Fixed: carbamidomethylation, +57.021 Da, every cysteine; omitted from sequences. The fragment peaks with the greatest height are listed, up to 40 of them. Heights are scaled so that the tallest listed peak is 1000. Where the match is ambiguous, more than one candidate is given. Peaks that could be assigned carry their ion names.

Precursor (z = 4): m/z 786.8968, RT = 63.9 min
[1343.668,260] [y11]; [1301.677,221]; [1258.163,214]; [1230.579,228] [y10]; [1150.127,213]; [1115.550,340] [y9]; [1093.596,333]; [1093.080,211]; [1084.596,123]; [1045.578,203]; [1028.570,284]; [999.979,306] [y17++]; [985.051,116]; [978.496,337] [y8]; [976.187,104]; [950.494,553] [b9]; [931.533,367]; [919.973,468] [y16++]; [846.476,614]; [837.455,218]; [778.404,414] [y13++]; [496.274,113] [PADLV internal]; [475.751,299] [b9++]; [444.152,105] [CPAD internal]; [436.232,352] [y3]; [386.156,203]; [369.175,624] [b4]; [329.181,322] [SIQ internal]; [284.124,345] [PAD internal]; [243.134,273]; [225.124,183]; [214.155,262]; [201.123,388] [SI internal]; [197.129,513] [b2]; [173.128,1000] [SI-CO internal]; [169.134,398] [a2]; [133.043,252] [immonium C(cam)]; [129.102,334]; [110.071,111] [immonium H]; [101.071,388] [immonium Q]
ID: (+26.02)-LGGDPEKINPVCPADLVIDHSIQVDFNR - tentative, 40%
Precursor neutral mass: 3143.558 Da

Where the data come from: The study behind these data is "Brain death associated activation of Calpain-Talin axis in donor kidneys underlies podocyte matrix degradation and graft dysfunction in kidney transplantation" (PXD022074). The specimen is from Homo sapiens. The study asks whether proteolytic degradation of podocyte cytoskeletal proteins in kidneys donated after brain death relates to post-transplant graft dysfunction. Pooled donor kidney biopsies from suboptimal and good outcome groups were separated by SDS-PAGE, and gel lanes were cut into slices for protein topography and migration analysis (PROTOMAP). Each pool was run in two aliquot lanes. The proteins had been digested by trypsin. Which instrument? Q Exactive HF.